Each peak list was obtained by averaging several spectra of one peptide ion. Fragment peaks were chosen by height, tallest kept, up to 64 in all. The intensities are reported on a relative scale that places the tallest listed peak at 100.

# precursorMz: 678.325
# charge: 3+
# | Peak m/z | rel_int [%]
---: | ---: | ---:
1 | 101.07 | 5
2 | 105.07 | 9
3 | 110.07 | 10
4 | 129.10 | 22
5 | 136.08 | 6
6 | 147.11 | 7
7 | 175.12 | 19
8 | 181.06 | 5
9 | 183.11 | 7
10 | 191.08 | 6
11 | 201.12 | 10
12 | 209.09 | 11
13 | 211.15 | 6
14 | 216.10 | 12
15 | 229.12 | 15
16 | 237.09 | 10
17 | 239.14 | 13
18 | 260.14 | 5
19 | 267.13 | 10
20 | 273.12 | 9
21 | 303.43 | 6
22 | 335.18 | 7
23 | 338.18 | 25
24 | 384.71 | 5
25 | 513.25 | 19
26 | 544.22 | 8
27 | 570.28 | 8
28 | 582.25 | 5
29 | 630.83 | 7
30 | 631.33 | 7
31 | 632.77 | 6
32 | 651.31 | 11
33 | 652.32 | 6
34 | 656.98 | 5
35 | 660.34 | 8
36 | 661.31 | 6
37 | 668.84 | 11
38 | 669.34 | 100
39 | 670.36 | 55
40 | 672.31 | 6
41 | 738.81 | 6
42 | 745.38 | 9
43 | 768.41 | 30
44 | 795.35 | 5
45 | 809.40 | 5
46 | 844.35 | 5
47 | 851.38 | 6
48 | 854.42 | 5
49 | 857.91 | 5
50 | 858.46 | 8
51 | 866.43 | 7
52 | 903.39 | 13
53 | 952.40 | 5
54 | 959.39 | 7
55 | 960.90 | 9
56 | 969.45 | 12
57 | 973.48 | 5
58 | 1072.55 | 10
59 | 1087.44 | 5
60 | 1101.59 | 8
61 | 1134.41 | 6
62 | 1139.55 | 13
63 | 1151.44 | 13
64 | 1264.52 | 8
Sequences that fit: {"(+42.01)-QMNDEIHQNLVGVSNHR": "probable, 90%"}
Elemental formula: C83H133N29O29S
Calculated monoisotopic mass: 2031.9545 Da
Bonds covered: 7 of 16
Order not shown by the fragments: Q1-M2, D4-I6, H7-L10, G12-V13, S14-H16
Peak identities: 175.12 [y1], 513.25 [y4], 669.34 [y6], 335.18 [y6²⁺], 768.41 [y7], 384.71 [y7²⁺], 630.83 [y11²⁺], 809.40 [y14²⁺], 866.43 [y15²⁺], 652.32 [y6-NH3], 857.91 [y15-NH3²⁺], 672.31 [precursor-H2O³⁺], 101.07 [imm. Q], 110.07 [imm. H], 631.33 [y11²⁺ M+1], 670.36 [y6 M+1]

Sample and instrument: This sample is of Escherichia coli origin. Fragmentation type: HCD.